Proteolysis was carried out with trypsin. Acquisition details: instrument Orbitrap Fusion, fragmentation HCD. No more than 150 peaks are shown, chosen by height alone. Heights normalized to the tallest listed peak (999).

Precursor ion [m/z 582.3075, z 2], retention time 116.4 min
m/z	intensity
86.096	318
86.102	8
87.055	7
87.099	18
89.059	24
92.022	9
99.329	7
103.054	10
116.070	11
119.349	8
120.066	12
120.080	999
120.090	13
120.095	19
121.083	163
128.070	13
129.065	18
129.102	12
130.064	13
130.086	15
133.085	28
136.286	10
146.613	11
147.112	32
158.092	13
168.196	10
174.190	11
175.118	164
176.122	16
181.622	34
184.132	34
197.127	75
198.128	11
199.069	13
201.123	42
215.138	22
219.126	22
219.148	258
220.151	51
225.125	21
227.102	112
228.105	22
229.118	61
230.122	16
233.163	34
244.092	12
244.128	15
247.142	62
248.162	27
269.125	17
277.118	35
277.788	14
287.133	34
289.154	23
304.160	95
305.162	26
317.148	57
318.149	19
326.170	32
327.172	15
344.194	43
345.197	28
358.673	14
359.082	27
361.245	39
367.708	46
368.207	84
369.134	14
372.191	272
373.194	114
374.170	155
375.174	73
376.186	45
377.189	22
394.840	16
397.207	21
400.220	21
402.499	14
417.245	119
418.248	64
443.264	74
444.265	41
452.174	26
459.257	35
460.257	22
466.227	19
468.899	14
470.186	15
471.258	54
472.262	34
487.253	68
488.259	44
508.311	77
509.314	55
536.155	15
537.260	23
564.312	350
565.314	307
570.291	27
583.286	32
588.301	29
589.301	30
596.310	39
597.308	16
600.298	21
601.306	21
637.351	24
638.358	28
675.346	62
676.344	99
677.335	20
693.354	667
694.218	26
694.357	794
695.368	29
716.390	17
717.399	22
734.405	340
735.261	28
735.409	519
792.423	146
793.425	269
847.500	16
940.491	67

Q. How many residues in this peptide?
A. Peptide length = 9 residues.

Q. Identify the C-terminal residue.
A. That is arginine (R).

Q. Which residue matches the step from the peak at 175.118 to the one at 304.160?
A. The spacing of 129.042 matches glutamate (E), whose residue mass is 129.043.

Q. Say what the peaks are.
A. 86.096 Imm-L/I, 87.099 Imm-L/I isotope, 120.080 Imm-F, 121.083 Imm-F isotope, 158.092 y1-NH3+, 175.118 y1+, 176.122 y1+ isotope, 197.127 a2+, 198.128 a2+ isotope, 201.123 VE-CO internal, 219.148 FV-CO internal, 220.151 FV-CO internal isotope, 225.125 b2+, 229.118 VE internal, 230.122 VE internal isotope, 247.142 FV internal, 277.118 EF internal, 287.133 y2-NH3+, 304.160 y2+, 305.162 y2+ isotope, 344.194 a3+, 372.191 b3+, 373.194 b3+ isotope, 376.186 FVE internal, 377.189 FVE internal isotope, 400.220 y3-NH3+, 417.245 y3+, 418.248 y3+ isotope, 443.264 a4+, 444.265 a4+ isotope, 471.258 b4+, 472.262 b4+ isotope, 564.312 y4+, 600.298 b5+, 675.346 y5-H2O+, 693.354 y5+, 792.423 y6+

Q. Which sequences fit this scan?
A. {"[Gln->pyro-Glu]-QIFVEFLER": "firm"}